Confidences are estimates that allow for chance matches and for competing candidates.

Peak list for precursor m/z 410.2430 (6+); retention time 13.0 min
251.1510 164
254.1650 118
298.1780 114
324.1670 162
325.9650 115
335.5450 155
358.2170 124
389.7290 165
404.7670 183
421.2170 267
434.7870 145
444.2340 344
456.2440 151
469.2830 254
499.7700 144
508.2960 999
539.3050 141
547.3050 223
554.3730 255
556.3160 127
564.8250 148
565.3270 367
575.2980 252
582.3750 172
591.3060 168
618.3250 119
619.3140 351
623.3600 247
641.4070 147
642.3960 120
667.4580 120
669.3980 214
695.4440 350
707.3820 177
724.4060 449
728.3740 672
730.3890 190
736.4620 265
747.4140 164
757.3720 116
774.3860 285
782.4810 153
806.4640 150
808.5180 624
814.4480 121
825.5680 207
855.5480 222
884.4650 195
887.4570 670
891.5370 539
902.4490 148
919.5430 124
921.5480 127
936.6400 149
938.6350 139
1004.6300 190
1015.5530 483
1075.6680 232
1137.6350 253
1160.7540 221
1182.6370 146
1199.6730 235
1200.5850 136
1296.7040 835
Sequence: HSPSRKLILKPAIKYTRPTHL
Confidence: fairly confident, 90%
Modifications: none; Formula: C113H190N34O27; Calculated monoisotopic mass: 2455.4540 Da; Precursor error: -16.1 ppm; Cleavages seen: 9 of 20; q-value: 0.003; From protein: Microtubule-associated protein 2 (Map2, P15146); Location: 1486-1506; Species: Rattus norvegicus; Order not fixed by the main ion series: H1-L7, L9-K10, R17-L21
Assignments: {"y2-H2O": 251.15, "internal YTR": 421.22, "y7^2+": 444.23, "internal PSRK": 469.28, "y8-NH3^2+": 499.77, "y8^2+": 508.30, "y9-NH3^2+": 556.32, "y9^2+": 564.83, "internal PSRKL": 582.38, "y5": 623.36, "internal PSRKLI": 695.44, "y6-NH3": 707.38, "y6": 724.41, "b7": 806.46, "y7": 887.46, "a8": 891.54, "b8": 919.54, "y8": 1015.55, "b10": 1160.75, "y10-NH3": 1182.64, "y10": 1199.67, "y11": 1296.70}

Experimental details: Source organism: Rattus norvegicus. Experimental condition: material: striatal slice releasate; extract: C18 microbead capture. Digestion enzyme: none used. Mass spectrometer: timsTOF Pro 2.